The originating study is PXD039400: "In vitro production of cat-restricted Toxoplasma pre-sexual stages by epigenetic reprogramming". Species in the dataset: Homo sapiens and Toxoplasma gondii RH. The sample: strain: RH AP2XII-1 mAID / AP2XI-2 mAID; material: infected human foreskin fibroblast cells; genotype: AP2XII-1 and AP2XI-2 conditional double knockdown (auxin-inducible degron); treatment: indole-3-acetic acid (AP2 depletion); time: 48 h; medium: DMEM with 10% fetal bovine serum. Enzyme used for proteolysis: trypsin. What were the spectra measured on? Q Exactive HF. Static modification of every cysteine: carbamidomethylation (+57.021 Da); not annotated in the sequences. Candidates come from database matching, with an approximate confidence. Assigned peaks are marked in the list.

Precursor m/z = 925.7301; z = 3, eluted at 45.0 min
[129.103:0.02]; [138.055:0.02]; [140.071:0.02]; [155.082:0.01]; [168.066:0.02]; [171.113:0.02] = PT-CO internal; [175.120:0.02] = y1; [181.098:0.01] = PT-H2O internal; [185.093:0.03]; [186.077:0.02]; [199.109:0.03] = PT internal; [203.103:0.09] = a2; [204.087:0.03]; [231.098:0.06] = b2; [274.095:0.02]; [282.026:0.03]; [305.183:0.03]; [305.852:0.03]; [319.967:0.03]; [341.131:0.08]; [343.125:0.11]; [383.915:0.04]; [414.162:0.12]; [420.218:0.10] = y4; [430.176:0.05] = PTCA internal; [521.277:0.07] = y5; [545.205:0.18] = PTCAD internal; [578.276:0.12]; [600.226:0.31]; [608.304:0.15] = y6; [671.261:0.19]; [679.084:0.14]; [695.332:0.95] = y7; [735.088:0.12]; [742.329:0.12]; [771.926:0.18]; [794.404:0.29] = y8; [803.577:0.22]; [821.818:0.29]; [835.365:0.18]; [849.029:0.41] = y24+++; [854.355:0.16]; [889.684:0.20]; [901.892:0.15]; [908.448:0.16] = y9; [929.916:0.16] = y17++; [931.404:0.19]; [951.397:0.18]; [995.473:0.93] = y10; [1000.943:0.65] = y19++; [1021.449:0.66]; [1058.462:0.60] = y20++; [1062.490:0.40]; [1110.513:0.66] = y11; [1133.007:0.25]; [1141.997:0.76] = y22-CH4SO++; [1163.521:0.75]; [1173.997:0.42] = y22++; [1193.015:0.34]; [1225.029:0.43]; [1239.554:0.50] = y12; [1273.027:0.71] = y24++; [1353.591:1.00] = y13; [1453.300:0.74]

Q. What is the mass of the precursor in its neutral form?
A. 2774.168 Da, which is the difference m/z − 1.00728 multiplied by 3.

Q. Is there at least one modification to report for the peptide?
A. Yes. On the peptide: oxidation on M10.

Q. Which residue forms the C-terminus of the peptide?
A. Arginine [R].

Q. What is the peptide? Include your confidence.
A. TEPTCADAAM[+15.9949]TEKNEDSNVSSTGSTR
Estimated probability: 99%